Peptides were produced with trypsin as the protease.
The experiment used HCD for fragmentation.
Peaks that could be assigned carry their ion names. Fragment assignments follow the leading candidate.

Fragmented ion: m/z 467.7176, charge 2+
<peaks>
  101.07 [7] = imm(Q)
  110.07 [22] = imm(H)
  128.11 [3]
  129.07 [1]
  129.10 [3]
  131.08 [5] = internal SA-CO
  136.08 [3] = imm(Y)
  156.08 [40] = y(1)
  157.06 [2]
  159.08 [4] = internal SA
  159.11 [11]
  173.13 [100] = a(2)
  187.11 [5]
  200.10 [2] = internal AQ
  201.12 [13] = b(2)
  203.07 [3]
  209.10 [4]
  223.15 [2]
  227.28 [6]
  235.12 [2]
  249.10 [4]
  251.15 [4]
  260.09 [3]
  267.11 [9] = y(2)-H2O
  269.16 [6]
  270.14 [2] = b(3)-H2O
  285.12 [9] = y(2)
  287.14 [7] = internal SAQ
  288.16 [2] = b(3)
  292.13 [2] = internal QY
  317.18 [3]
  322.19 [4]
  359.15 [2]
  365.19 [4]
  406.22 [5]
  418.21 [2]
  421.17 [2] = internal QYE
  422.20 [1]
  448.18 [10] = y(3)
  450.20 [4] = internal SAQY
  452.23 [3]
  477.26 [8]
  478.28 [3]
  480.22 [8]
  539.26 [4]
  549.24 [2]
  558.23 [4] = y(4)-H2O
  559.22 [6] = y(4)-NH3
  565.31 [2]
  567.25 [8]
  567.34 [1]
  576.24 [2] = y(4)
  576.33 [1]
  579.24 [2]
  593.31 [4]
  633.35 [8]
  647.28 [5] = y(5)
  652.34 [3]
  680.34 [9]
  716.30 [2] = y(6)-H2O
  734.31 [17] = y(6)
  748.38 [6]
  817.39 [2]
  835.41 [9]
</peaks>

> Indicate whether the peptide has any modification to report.
No, none to report.

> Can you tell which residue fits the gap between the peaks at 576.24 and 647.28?
Gap: 71.04 | Match: alanine (A) | Residue mass: 71.04

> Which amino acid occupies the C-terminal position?
Residue: histidine (H).

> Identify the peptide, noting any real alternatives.
SLSAQYEH
Conf.: near certain, 99%

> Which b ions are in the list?
b2 and b3.